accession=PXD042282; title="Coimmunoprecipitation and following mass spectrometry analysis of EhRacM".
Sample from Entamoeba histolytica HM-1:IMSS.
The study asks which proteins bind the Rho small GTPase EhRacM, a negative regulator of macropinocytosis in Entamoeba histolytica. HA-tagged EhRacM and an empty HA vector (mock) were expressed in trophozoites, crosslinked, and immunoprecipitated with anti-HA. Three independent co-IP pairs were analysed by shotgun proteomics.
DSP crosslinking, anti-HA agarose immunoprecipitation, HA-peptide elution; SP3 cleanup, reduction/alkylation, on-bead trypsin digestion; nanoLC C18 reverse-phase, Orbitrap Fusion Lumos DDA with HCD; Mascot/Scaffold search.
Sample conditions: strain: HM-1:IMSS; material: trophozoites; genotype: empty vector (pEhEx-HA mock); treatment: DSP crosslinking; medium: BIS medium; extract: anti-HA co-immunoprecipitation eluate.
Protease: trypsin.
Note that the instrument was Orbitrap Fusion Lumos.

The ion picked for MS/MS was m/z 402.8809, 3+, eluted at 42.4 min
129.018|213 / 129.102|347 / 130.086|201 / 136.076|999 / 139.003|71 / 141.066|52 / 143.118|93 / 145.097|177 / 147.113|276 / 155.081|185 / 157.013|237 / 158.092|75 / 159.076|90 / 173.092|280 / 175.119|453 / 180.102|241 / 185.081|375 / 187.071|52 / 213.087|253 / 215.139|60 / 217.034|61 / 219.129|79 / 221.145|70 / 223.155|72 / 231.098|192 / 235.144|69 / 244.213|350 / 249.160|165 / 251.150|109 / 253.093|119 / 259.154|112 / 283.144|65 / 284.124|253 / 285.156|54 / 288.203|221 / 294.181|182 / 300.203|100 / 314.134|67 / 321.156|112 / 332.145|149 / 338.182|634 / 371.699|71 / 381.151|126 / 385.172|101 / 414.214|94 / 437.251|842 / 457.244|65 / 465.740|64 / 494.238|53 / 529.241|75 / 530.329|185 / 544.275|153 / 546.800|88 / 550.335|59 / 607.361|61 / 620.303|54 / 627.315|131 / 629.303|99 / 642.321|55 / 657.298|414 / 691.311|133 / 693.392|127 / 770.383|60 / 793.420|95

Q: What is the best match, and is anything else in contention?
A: YLHDAGIVYR (confidence 99%)

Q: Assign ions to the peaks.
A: 175.119 [y1] | 338.182 [y2] | 437.251 [y3] | 219.129 [y3 2+] | 550.335 [y4] | 607.361 [y5] | 793.420 [y7] | 465.740 [y8 2+] | 414.214 [b3] | 529.241 [b4] | 657.298 [b6] | 770.383 [b7] | 158.092 [y1-NH3] | 321.156 [y2-NH3] | 249.160 [a2] | 629.303 [a6] | 381.151 [internal HDAG] | 136.076 [immonium Y]

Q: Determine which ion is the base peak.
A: The peak at m/z 136.076 is the ion immonium Y, which here means the immonium ion of tyrosine.

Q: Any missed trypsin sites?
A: It has none.

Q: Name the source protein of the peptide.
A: non-specific serine/threonine protein kinase (EHI_138540, A0A8U0WPI4), residues 261 to 270.